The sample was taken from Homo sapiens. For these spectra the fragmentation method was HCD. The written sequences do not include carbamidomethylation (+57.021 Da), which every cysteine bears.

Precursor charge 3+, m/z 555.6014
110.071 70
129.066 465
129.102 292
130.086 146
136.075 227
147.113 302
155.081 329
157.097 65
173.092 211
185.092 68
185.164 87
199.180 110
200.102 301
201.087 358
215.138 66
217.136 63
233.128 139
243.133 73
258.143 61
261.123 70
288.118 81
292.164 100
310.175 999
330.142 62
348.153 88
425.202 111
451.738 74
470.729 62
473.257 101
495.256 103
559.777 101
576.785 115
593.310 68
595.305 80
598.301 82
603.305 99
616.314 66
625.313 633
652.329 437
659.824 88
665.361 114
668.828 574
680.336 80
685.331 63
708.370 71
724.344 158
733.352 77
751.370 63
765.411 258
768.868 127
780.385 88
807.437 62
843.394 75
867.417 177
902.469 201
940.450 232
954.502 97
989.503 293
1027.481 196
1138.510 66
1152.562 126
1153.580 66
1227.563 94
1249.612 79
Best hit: GAAESPYSHLGGIDYK
Confidence: secure
Alternative assignments: none
Modified residues: none; Backbone bonds with an ion: 13 of 15; Measured neutral mass: 1663.782 Da; Order not shown by the fragments: G1-A2, G12-I13
Interpreted peaks: y2 = 310.175 | y11(2+) = 625.313 | y12(2+) = 668.828 | b2 = 129.066 | y6 = 652.329 | int AE = 201.087 | y1 = 147.113 | b3 = 200.102 | y9 = 989.503 | y1-H2O = 129.102 | y7 = 765.411 | immonium Y = 136.075 | int AE-CO = 173.092 | y8 = 902.469 | y13-H2O(2+) = 724.344 | y1-NH3 = 130.086 | int PY-CO = 233.128 | y14(2+) = 768.868 | y10 = 1152.562 | y10(2+) = 576.785 | y3 = 425.202 | y9(2+) = 495.256 | y2-H2O = 292.164 | int SPY = 348.153 | y12-H2O(2+) = 659.824 | int PYSHL = 598.301 | int AES = 288.118 | y5 = 595.305 | y11 = 1249.612 | y13(2+) = 733.352 | y8(2+) = 451.738 | int PY = 261.123 | immonium H = 110.071 | int SP = 185.092 | int SP-CO = 157.097 | int SPY-H2O = 330.142